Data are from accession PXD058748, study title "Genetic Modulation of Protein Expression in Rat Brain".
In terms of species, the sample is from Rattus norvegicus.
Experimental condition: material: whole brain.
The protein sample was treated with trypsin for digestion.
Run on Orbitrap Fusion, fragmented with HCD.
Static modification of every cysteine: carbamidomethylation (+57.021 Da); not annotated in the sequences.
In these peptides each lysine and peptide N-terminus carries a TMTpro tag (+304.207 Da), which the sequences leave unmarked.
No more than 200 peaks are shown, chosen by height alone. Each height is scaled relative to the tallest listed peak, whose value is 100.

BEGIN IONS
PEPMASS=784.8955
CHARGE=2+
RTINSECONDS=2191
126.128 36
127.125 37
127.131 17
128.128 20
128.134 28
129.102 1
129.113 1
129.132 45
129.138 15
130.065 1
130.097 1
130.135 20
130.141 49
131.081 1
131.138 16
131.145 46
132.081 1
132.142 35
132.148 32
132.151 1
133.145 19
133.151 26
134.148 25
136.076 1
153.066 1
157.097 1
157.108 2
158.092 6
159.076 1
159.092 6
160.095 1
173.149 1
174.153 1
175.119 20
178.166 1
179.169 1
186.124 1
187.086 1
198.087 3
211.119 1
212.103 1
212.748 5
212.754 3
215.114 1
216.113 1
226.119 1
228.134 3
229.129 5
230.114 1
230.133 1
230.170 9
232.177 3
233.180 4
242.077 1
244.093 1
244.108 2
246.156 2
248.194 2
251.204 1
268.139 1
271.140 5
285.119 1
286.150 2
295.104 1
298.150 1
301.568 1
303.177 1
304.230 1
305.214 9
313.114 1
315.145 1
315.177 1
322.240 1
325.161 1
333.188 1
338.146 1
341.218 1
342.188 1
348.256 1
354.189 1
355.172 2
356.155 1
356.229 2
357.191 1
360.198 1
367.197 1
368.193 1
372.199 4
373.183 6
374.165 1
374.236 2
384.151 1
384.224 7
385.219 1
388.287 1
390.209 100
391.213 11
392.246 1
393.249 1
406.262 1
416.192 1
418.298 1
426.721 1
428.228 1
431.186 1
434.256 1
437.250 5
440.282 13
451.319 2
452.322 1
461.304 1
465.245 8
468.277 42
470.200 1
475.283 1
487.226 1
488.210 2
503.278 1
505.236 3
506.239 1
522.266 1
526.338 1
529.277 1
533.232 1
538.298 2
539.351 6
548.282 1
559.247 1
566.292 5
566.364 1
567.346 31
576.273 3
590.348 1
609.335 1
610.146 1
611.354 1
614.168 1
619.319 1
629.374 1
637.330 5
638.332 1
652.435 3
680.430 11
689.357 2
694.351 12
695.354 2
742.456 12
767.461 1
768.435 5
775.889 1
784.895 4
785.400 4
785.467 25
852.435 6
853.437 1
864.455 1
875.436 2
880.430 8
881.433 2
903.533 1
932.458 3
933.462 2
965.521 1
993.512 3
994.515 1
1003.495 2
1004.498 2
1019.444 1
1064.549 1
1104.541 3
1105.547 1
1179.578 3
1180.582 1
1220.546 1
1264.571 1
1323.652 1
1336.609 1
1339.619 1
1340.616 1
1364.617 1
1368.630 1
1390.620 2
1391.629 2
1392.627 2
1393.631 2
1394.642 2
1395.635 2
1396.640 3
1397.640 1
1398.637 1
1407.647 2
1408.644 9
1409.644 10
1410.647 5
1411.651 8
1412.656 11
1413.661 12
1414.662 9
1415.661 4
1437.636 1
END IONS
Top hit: CTAGWLADGSAR
Reliability: firm, 99%
Next best: none in contention
Elemental formula: C60[13C]7H106N18[15N]2O21S | Error: +1.7 ppm | Intensity explained: 68% | Bonds covered: 11 of 11 | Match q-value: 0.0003 | Species: Rattus norvegicus | Residues the ladder does not order: none
Annotation: 126.128 tag reporter; 127.125 tag reporter; 127.131 tag reporter; 128.128 tag reporter; 128.134 tag reporter; 129.113 imm. R; 129.132 tag reporter; 129.138 tag reporter; 130.135 tag reporter; 130.141 tag reporter; 131.081 int(SA-CO); 131.138 tag reporter; 131.145 tag reporter; 132.142 tag reporter; 132.148 tag reporter; 132.151 tag reporter; 133.145 tag reporter; 133.151 tag reporter; 134.148 tag reporter; 157.108 y(1)-H2O; 158.092 y(1)-NH3; 159.076 int(SA); 159.092 imm. W; 160.095 imm. W iso1; 175.119 y(1); 212.103 int(TAG-H2O); 216.113 int(GW-CO); 229.129 y(2)-NH3; 230.114 int(TAG); 230.133 y(2)-NH3 iso1; 244.093 int(ADG); 244.108 int(GW); 246.156 y(2); 305.214 tag ion; 315.145 int(AGW); 315.177 y(3)-H2O; 333.188 y(3); 357.191 int(GWL); 372.199 y(4)-H2O; 373.183 y(4)-NH3; 390.209 y(4); 391.213 y(4) iso1; 416.192 int(TAGW); 428.228 int(AGWL); 437.250 a(1); 465.245 b(1); 487.226 y(5)-H2O; 488.210 y(5)-NH3; 505.236 y(5); 506.239 y(5) iso1; 538.298 a(2); 548.282 b(2)-H2O; 559.247 y(6)-NH3; 566.292 b(2); 576.273 y(6); 609.335 a(3); 619.319 b(3)-H2O; 637.330 b(3); 638.332 b(3) iso1; 689.357 y(7); 694.351 b(4); 695.354 b(4) iso1; 775.889 p-H2O^2+; 784.895 p^2+; 785.400 p^2+ iso1; 852.435 a(5); 853.437 a(5) iso1; 875.436 y(8); 880.430 b(5); 881.433 b(5) iso1; 932.458 y(9); 933.462 y(9) iso1; 965.521 a(6); 993.512 b(6); 994.515 b(6) iso1; 1003.495 y(10); 1004.498 y(10) iso1; 1064.549 b(7); 1104.541 y(11); 1105.547 y(11) iso1; 1179.578 b(8); 1180.582 b(8) iso1